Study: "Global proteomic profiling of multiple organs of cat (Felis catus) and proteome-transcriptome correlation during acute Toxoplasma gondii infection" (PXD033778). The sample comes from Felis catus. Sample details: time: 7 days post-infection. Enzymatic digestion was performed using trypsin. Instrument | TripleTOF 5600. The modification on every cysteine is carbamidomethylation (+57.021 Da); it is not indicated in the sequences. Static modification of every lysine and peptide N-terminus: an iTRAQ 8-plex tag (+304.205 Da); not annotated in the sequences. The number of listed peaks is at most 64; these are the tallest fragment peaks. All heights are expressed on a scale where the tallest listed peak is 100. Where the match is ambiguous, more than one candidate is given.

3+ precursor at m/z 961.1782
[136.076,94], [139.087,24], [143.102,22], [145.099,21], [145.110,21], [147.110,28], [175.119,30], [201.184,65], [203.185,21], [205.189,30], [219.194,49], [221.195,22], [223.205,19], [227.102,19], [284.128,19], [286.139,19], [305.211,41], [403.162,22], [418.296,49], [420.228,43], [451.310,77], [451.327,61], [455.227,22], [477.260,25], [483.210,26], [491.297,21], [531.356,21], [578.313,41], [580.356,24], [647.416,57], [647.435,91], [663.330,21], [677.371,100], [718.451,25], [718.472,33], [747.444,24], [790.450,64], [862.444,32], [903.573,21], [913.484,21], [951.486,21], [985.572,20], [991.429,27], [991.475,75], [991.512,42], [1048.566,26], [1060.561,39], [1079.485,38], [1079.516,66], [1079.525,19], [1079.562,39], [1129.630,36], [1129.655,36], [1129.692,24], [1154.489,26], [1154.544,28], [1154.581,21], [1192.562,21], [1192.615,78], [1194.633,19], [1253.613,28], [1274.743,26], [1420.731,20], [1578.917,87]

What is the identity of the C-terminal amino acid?
Lysine, symbol K.

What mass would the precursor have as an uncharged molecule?
2880.513 Da [(m/z − 1.00728) × 3].

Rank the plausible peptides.
DGTVLCELINGLYPEGQAPVK (probable, 90%)

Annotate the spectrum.
451.31 y1 +K, 647.44 y3 +PV, 718.47 y4 +A, 1129.66 y8, 477.26 b2 +DG, 578.31 b3 +T, 677.37 b4 +V, 790.45 b5 +L, 1079.53 b7 +CE, 1192.62 b8 +L, 1194.63 y19-NH3++, 403.16 internal LCE, 136.08 Y immonium, 305.21 intact tag

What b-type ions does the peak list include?
b2, b3, b4, b5, b7 and b8.

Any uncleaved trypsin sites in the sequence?
Zero.

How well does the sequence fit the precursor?
The error is -13.5 ppm relative to the theoretical m/z of 961.1912.